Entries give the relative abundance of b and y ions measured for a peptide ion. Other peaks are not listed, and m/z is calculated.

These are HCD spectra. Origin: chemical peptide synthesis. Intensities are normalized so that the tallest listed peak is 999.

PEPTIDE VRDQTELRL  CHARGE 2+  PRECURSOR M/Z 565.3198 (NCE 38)
874.463 ... 481 "y7"
842.437 ... 208 "b7"
759.436 ... 272 "y6"
729.353 ... 999 "b6"
631.377 ... 136 "y5"
600.310 ... 174 "b5"
530.330 ... 59 "y4"
515.786 ... 54 "y8^2"
499.773 ... 160 "b8^2"
499.262 ... 108 "b4"
401.287 ... 460 "y3"
371.204 ... 267 "b3"
365.180 ... 11 "b6^2"
300.659 ... 23 "b5^2"
288.203 ... 530 "y2"
256.177 ... 136 "b2"
132.102 ... 65 "y1"

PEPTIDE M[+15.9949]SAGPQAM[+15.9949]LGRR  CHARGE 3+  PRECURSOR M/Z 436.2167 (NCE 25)
580.304 ... 591 "y11^2"
536.788 ... 999 "y10^2"
501.269 ... 941 "y9^2"
472.758 ... 587 "y8^2"
424.232 ... 99 "y7^2"
388.242 ... 6 "y3"
363.133 ... 16 "b4"
360.203 ... 160 "y6^2"
324.684 ... 23 "y5^2"
306.112 ... 80 "b3"
235.075 ... 220 "b2"
175.119 ... 29 "y1"

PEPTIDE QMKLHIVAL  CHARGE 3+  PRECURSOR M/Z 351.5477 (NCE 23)
638.344 ... 253 "b5"
461.271 ... 335 "b8^2"
425.752 ... 270 "b7^2"
376.218 ... 301 "b6^2"
319.676 ... 118 "b5^2"
260.106 ... 52 "b2"
251.146 ... 52 "b4^2"
203.139 ... 114 "y2"
132.102 ... 999 "y1"

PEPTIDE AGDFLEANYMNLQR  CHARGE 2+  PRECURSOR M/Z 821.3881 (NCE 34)
1398.683 ... 20 "y11"
1251.615 ... 340 "y10"
1138.531 ... 999 "y9"
1009.488 ... 914 "y8"
938.451 ... 484 "y7"
824.408 ... 305 "y6"
818.368 ... 15 "b8"
704.325 ... 34 "b7"
661.345 ... 258 "y5"
633.288 ... 33 "b6"
530.305 ... 211 "y4"
504.245 ... 58 "b5"
416.262 ... 77 "y3"
391.161 ... 116 "b4"
303.178 ... 128 "y2"
244.093 ... 622 "b3"
175.119 ... 246 "y1"
129.066 ... 75 "b2"

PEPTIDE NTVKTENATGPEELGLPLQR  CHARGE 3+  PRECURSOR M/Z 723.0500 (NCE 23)
1654.828 ... 6 "b16"
1541.744 ... 9 "b15"
1371.639 ... 23 "b13"
1309.711 ... 5 "y12"
1242.596 ... 15 "b12"
1208.663 ... 37 "y11"
1151.642 ... 42 "y10"
1054.589 ... 20 "y9"
1016.501 ... 106 "b10"
976.526 ... 24 "y18^2"
959.479 ... 103 "b9"
926.992 ... 18 "y17^2"
925.547 ... 74 "y8"
876.444 ... 6 "b17^2"
858.432 ... 72 "b8"
827.918 ... 48 "b16^2"
796.504 ... 194 "y7"
787.394 ... 34 "b7"
771.376 ... 109 "b15^2"
742.865 ... 85 "b14^2"
690.878 ... 10 "y13^2"
686.323 ... 283 "b13^2"
683.420 ... 947 "y6"
673.352 ... 34 "b6"
655.359 ... 48 "y12^2"
626.398 ... 175 "y5"
621.802 ... 107 "b12^2"
604.835 ... 147 "y11^2"
576.325 ... 341 "y10^2"
557.280 ... 19 "b11^2"
513.314 ... 999 "y4"
508.754 ... 20 "b10^2"
480.243 ... 26 "b9^2"
463.277 ... 6 "y8^2"
443.261 ... 15 "b4"
429.719 ... 21 "b8^2"
416.262 ... 21 "y3"
398.756 ... 22 "y7^2"
394.201 ... 13 "b7^2"
315.166 ... 61 "b3"
313.703 ... 19 "y5^2"
303.178 ... 30 "y2"
257.161 ... 99 "y4^2"
216.098 ... 104 "b2"
175.119 ... 54 "y1"

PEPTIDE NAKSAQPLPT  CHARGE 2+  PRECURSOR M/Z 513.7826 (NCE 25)
912.515 ... 1 "y9"
841.478 ... 12 "y8"
810.447 ... 441 "b8"
713.383 ... 6 "y7"
697.363 ... 9 "b7"
600.310 ... 273 "b6"
555.314 ... 5 "y5"
472.251 ... 13 "b5"
454.253 ... 15 "b9^2"
427.255 ... 36 "y4"
405.727 ... 29 "b8^2"
401.214 ... 4 "b4"
349.185 ... 199 "b7^2"
330.202 ... 6 "y3"
314.182 ... 8 "b3"
300.659 ... 56 "b6^2"
217.118 ... 999 "y2"
186.087 ... 12 "b2"
120.066 ... 2 "y1"

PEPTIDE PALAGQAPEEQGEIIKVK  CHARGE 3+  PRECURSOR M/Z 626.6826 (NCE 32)
1391.680 ... 21 "b14"
1340.742 ... 86 "y12"
1278.596 ... 32 "b13"
1269.705 ... 475 "y11"
1172.652 ... 99 "y10"
1043.609 ... 192 "y9"
964.473 ... 91 "b10"
914.567 ... 177 "y8"
890.994 ... 93 "y17^2"
855.475 ... 187 "y16^2"
835.431 ... 169 "b9"
798.933 ... 250 "y15^2"
786.508 ... 579 "y7"
763.415 ... 178 "y14^2"
734.904 ... 24 "y13^2"
729.487 ... 82 "y6"
706.388 ... 15 "b8"
670.875 ... 241 "y12^2"
635.356 ... 832 "y11^2"
609.336 ... 843 "b7"
600.444 ... 213 "y5"
586.830 ... 40 "y10^2"
538.298 ... 494 "b6"
522.308 ... 53 "y9^2"
487.360 ... 263 "y4"
457.787 ... 51 "y8^2"
410.240 ... 110 "b5"
393.758 ... 65 "y7^2"
374.276 ... 377 "y3"
353.218 ... 322 "b4"
300.726 ... 19 "y5^2"
282.181 ... 572 "b3"
246.181 ... 255 "y2"
169.097 ... 999 "b2"
147.113 ... 234 "y1"

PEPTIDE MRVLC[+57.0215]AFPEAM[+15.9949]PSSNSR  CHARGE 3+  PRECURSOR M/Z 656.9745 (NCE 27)
1322.605 ... 39 "b11"
1175.570 ... 104 "b10"
1104.533 ... 131 "b9"
1091.479 ... 216 "y10"
994.426 ... 49 "y9"
878.438 ... 669 "b7"
865.383 ... 116 "y8"
794.346 ... 137 "y7"
731.369 ... 295 "b6"
661.806 ... 78 "b11^2"
660.332 ... 62 "b5"
647.311 ... 999 "y6"
619.777 ... 43 "y11^2"
588.289 ... 101 "b10^2"
552.770 ... 60 "b9^2"
550.258 ... 39 "y5"
546.243 ... 421 "y10^2"
500.301 ... 40 "b4"
488.249 ... 24 "b8^2"
463.226 ... 23 "y4"
439.722 ... 69 "b7^2"
433.195 ... 20 "y8^2"
397.677 ... 67 "y7^2"
366.188 ... 39 "b6^2"
324.159 ... 226 "y6^2"
262.151 ... 23 "y2"
175.119 ... 80 "y1"

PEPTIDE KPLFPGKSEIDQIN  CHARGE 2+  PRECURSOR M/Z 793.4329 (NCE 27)
1247.627 ... 105 "y11"
1212.662 ... 130 "b11"
1100.558 ... 240 "y10"
1097.635 ... 134 "b10"
729.385 ... 76 "y13^2"
727.406 ... 999 "b13^2"
670.864 ... 449 "b12^2"
606.835 ... 90 "b11^2"
486.307 ... 575 "b4"
374.203 ... 72 "y3"
339.239 ... 147 "b3"
246.145 ... 135 "y2"
226.155 ... 144 "b2"
133.061 ... 96 "y1"

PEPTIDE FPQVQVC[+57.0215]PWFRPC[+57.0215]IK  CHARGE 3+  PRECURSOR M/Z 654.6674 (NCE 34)
1589.808 ... 19 "y12"
1490.740 ... 64 "y11"
1362.681 ... 168 "y10"
1263.613 ... 362 "y9"
1103.582 ... 999 "y8"
1006.529 ... 140 "y7"
907.963 ... 45 "y14^2"
859.437 ... 124 "y13^2"
820.450 ... 291 "y6"
795.408 ... 373 "y12^2"
745.873 ... 231 "y11^2"
699.382 ... 85 "b6"
681.844 ... 145 "y10^2"
673.381 ... 178 "y5"
632.310 ... 454 "y9^2"
600.314 ... 330 "b5"
552.295 ... 519 "y8^2"
517.280 ... 214 "y4"
503.768 ... 36 "y7^2"
472.255 ... 86 "b4"
420.228 ... 31 "y3"
373.187 ... 182 "b3"
260.197 ... 68 "y2"
245.128 ... 215 "b2"
147.113 ... 273 "y1"

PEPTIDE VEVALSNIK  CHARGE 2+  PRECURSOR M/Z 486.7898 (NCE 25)
873.504 ... 168 "y8"
744.461 ... 999 "y7"
713.383 ... 1 "b7"
645.393 ... 515 "y6"
574.356 ... 222 "y5"
512.308 ... 11 "b5"
461.272 ... 160 "y4"
437.256 ... 10 "y8^2"
399.224 ... 45 "b4"
374.240 ... 24 "y3"
372.734 ... 64 "y7^2"
328.187 ... 133 "b3"
323.200 ... 11 "y6^2"
287.682 ... 3 "y5^2"
260.197 ... 12 "y2"
229.118 ... 835 "b2"
147.113 ... 21 "y1"

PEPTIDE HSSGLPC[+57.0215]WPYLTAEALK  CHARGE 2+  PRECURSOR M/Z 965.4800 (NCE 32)
1783.847 ... 60 "b16"
1705.862 ... 127 "y15"
1670.763 ... 76 "b15"
1618.830 ... 101 "y14"
1448.724 ... 991 "y12"
1298.599 ... 119 "b11"
1191.641 ... 207 "y10"
1185.515 ... 101 "b10"
1005.562 ... 654 "y9"
925.398 ... 424 "b8"
745.445 ... 92 "y7"
739.319 ... 134 "b7"
724.866 ... 86 "y12^2"
700.327 ... 71 "b12^2"
676.339 ... 66 "y11^2"
649.803 ... 117 "b11^2"
632.361 ... 155 "y6"
531.314 ... 64 "y5"
511.729 ... 92 "b9^2"
482.236 ... 999 "b5"
460.277 ... 128 "y4"
369.152 ... 244 "b4"
331.234 ... 212 "y3"
312.130 ... 90 "b3"
260.197 ... 433 "y2"
225.098 ... 707 "b2"
147.113 ... 482 "y1"

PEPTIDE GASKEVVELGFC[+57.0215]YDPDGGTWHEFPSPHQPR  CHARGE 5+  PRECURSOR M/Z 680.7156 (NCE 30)
1117.589 ... 67 "b11"
1094.538 ... 76 "y9"
1061.972 ... 124 "y18^2"
980.440 ... 263 "y17^2"
970.520 ... 311 "b10"
965.495 ... 134 "y8"
922.927 ... 853 "y16^2"
913.499 ... 123 "b9"
874.400 ... 167 "y15^2"
818.427 ... 418 "y7"
816.887 ... 311 "y14^2"
800.415 ... 476 "b8"
788.376 ... 66 "y13^2"
761.661 ... 162 "y19^3"
759.865 ... 37 "y12^2"
721.374 ... 83 "y6"
709.342 ... 69 "y11^2"
671.372 ... 254 "b7"
653.963 ... 274 "y17^3"
639.313 ... 30 "b12^2"
634.342 ... 192 "y5"
616.302 ... 674 "y10^2"
615.620 ... 999 "y16^3"
583.269 ... 80 "y15^3"
572.304 ... 171 "b6"
559.298 ... 29 "b11^2"
547.773 ... 25 "y9^2"
544.927 ... 79 "y14^3"
537.289 ... 71 "y4"
485.764 ... 97 "b10^2"
483.251 ... 113 "y8^2"
473.235 ... 76 "b5"
473.230 ... 76 "y11^3"
457.253 ... 56 "b9^2"
409.717 ... 125 "y7^2"
400.711 ... 78 "b8^2"
400.230 ... 94 "y3"
344.193 ... 35 "b4"
317.675 ... 159 "y5^2"
272.172 ... 175 "y2"
269.148 ... 25 "y4^2"
216.098 ... 18 "b3"
175.119 ... 70 "y1"
129.066 ... 44 "b2"